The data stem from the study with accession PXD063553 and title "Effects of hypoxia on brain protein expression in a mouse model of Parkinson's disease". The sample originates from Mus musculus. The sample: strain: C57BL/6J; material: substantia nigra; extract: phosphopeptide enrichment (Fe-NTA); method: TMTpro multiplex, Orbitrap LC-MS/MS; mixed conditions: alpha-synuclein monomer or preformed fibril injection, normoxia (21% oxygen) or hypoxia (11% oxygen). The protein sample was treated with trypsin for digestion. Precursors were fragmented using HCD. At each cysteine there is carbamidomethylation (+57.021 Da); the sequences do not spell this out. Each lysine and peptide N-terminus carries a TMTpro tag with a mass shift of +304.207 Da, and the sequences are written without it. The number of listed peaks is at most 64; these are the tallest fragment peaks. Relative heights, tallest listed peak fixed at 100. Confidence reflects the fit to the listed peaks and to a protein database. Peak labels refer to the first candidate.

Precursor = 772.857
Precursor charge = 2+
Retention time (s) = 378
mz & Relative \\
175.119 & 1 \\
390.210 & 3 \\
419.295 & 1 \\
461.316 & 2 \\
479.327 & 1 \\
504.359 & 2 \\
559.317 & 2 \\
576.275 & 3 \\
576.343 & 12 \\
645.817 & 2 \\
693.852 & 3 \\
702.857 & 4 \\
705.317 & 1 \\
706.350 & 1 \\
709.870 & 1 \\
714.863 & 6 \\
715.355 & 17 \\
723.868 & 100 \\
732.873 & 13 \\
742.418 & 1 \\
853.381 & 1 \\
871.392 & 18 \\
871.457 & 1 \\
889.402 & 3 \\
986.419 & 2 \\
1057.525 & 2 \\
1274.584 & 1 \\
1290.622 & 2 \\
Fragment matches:
y1 175.119
y4 390.210
y6 576.275
y7 705.317
b1 461.316
b2 576.343
y9-H3PO4 871.392
y10-H3PO4 986.419
b2-NH3 559.317
b4-H3PO4 742.418
b5-H3PO4 871.457
b7-H3PO4 1057.525
prec-H3PO4 2+ 723.868
Match: RDPS(ph)EGEASGR - near certain, 99%
Elemental formula: C52[13C]7H99N18[15N]2O26P
Theoretical neutral mass: 1543.6953 Da
Intensity explained: 72%
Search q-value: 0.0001
Organism: Mus musculus
Measured neutral mass: 1543.699 Da